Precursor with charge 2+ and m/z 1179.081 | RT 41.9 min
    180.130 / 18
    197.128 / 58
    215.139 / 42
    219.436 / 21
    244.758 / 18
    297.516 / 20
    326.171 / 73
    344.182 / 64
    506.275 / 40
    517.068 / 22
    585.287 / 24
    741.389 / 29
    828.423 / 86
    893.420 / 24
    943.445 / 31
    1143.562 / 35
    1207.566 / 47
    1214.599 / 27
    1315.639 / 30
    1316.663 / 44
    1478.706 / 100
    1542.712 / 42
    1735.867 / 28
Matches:
* ITELTGTVYTASLDSPSDIAM[Oxidation]R 60%
* anything else 40%
Peaks accounted for: [(197.128, "b2-H2O"), (215.139, "b2"), (326.171, "b3-H2O"), (344.182, "b3"), (506.275, "y4"), (741.389, "y7-CH4SO"), (828.423, "y8-CH4SO"), (943.445, "y9-CH4SO"), (1143.562, "y11-CH4SO"), (1207.566, "y11"), (1214.599, "y12-CH4SO"), (1478.706, "y14-CH4SO"), (1542.712, "y14")]

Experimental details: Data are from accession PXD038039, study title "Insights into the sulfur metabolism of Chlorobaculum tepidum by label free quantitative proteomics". Taxonomy: Chlorobaculum tepidum TLS. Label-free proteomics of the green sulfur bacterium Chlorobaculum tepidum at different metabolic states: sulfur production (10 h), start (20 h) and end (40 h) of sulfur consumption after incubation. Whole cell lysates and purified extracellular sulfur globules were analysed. The sample: material: extracellular sulfur globules; time: 20 hours post incubation. Peptides were produced with trypsin as the protease. Fragmentation by HCD.